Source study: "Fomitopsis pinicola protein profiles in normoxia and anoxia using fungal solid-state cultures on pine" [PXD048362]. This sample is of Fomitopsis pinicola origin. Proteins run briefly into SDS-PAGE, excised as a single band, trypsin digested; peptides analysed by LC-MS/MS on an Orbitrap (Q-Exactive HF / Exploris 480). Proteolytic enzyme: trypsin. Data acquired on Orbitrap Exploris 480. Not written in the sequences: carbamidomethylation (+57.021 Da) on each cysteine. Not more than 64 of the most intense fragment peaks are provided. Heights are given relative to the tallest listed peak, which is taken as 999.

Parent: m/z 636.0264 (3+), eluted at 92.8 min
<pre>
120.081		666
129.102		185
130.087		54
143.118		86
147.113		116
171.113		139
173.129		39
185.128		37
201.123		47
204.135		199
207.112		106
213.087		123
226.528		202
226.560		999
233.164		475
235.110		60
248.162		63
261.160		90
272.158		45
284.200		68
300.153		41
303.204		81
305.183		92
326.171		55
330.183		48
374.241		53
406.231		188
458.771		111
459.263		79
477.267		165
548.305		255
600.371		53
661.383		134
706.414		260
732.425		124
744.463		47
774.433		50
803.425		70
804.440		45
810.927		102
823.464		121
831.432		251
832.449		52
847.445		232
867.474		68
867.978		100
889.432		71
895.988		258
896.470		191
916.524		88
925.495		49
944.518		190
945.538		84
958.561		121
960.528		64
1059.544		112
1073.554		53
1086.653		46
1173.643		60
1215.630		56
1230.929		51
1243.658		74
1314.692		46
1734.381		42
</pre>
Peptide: FISFPDIKDVGLSIAVGK
Confidence: firm
Bonds covered: 10 of 17
Observed mass: 1905.057 Da
Residues the ladder does not order: F1-I2, S3-F4, P5-D6, D9-V10, G11-I14
Explained peaks: 120.08 [imm(F)] | 129.10 [y1-H2O] | 130.09 [y1-NH3] | 147.11 [y1] | 204.14 [y2] | 233.16 [a2] | 261.16 [b2] | 303.20 [y3] | 326.17 [internal PDI] | 330.18 [b3-H2O] | 374.24 [y4] | 600.37 [y12++] | 706.41 [y14++] | 744.46 [y8] | 823.46 [y16++] | 958.56 [y10] | 1086.65 [y11]
Probably mixed in: IGLFDREIIDALAATGTK (3+, m/z 635.35): 171.11 [b2] | 248.16 [y2] | 284.20 [b3] | 305.18 [y3] | 406.23 [y4] | 477.27 [y5] | 548.31 [y6] | 732.43 [y8] | 831.43 [b7] | 944.52 [b8]